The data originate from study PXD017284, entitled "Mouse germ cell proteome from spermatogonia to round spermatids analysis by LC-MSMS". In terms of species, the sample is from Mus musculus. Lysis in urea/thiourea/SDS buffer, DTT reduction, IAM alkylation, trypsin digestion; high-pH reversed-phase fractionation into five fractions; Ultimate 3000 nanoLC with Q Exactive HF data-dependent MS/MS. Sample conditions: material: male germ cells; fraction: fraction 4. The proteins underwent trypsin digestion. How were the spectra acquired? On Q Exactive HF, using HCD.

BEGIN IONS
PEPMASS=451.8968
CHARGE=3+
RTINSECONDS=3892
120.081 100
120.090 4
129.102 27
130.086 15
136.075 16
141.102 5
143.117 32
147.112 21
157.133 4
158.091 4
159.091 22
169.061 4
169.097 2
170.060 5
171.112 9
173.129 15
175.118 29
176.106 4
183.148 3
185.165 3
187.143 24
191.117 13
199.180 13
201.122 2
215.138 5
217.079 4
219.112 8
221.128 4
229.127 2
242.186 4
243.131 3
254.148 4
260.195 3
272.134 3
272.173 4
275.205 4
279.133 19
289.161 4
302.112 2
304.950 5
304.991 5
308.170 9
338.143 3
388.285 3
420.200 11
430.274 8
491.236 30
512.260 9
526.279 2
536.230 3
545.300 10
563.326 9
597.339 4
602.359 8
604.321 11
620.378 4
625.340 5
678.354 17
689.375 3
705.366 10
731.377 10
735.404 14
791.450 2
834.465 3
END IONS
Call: FTTDAITLAMNR (99%)
Mods: none | Chemical formula: C58H96N16O19S | Calculated monoisotopic mass: 1352.6758 Da | Bond coverage: 7 of 11
Fragment matches: 120.081 imm F, 158.091 y1-NH3, 175.118 y1, 221.128 a2, 272.134 y2-NH3, 289.161 y2, 420.200 y3, 491.236 y4, 536.230 b5, 604.321 y5, 705.366 y6